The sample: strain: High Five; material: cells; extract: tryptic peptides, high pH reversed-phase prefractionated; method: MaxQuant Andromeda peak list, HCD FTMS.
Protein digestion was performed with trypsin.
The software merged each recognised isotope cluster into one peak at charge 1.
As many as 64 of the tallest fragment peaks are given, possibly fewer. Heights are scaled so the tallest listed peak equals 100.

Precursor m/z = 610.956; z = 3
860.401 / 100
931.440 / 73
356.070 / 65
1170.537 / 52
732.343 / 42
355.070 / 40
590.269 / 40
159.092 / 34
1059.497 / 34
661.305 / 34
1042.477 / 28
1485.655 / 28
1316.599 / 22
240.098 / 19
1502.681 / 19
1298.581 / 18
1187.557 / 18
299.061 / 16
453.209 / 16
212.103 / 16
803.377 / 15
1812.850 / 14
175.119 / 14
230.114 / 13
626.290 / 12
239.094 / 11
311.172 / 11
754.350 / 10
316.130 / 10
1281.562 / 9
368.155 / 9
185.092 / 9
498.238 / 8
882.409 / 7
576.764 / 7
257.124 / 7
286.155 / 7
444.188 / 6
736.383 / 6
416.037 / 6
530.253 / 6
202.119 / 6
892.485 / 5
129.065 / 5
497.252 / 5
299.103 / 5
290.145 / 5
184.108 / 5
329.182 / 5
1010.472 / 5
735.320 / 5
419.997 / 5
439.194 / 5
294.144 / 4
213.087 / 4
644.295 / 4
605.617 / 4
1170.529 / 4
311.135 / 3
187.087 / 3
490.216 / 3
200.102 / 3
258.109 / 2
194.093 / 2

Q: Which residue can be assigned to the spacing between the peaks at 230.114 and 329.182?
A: Subtraction gives 99.068, which matches the residue mass of valine (V) (99.068).

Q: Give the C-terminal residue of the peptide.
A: The residue is arginine (R).

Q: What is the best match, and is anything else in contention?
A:
1. QTVWEQQAGAAAHYDR, 0.99

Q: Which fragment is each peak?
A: 175.119: y1 | 290.145: y2 | 453.209: y3 | 590.269: y4 | 661.305: y5 | 732.343: y6 | 803.377: y7 | 860.401: y8 | 931.440: y9 | 1059.497: y10 | 530.253: y10++ | 1187.557: y11 | 1316.599: y12 | 1502.681: y13 | 230.114: b2 | 329.182: b3 | 1042.477: y10-NH3 | 1170.529: y11-NH3 | 1298.581: y12-H2O | 1485.655: y13-NH3 | 212.103: b2-H2O | 213.087: b2-NH3 | 311.172: b3-H2O | 497.252: b4-H2O | 498.238: b4-NH3 | 626.290: b5-H2O | 754.350: b6-H2O | 882.409: b7-H2O | 1010.472: b9-H2O | 202.119: a2 | 129.065: int. AG | 200.102: int. QA | 240.098: int. EQ-H2O | 257.124: int. QQ | 258.109: int. EQ | 286.155: int. VW | 316.130: int. WE | 444.188: int. WEQ | 159.092: immonium W